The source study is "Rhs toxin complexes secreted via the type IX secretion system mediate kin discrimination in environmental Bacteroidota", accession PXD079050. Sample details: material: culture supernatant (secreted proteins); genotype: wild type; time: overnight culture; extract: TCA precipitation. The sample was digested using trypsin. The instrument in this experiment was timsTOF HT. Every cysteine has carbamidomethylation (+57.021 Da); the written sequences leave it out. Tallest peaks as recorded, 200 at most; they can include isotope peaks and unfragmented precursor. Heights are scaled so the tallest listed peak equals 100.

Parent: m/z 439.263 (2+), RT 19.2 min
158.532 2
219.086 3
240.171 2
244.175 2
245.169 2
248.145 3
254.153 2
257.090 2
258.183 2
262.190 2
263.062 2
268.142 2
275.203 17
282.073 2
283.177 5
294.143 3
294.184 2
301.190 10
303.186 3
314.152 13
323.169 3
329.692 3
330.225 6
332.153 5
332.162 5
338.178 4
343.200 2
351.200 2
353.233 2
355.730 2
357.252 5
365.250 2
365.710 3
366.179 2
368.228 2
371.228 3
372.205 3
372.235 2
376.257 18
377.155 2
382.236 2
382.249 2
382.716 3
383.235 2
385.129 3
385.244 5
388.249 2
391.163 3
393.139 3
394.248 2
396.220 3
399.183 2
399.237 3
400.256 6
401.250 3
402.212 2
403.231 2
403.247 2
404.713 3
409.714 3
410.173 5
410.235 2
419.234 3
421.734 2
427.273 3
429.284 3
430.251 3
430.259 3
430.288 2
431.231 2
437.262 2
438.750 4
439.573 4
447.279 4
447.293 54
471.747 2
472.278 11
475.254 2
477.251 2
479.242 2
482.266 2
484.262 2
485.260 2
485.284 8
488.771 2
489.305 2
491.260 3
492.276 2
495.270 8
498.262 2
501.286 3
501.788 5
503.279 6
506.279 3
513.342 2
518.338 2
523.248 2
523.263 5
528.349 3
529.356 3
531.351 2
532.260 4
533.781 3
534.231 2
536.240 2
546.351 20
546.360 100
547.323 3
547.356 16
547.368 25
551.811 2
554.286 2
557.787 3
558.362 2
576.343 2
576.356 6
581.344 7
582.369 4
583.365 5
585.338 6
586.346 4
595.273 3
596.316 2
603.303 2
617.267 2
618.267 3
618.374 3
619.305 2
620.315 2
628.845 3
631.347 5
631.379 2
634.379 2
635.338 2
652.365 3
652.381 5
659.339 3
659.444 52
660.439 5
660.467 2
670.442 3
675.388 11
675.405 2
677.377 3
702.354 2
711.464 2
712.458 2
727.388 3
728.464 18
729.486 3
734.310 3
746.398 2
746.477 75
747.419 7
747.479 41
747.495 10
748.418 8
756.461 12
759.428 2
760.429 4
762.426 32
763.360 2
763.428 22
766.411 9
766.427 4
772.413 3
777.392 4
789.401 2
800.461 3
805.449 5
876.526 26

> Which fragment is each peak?
- 258.183: y2-NH3
- 275.203: y2
- 314.152: b3-H2O
- 330.225: y6++
- 332.162: b3
- 371.228: internal SIVA
- 376.257: y3
- 385.244: internal IVAT
- 400.256: internal VATK
- 429.284: y4-H2O
- 430.259: p-H2O++
- 430.288: y4-H2O M+1
- 431.231: b4
- 447.293: y4
- 484.262: b5-H2O
- 528.349: y5-H2O
- 546.360: y5
- 547.368: y5 M+1
- 659.444: y6
- 728.464: y7-H2O
- 746.477: y7
- 747.479: y7 M+1

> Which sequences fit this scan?
MSIVATKK
How sure: secure, 99%

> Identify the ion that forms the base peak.
It is y5 at m/z 546.360: the last 5 residues (VATKK), charge 1+.

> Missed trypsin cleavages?
missed=1; after K7.

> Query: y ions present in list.
y2, y3, y4, y5, y6 and y7.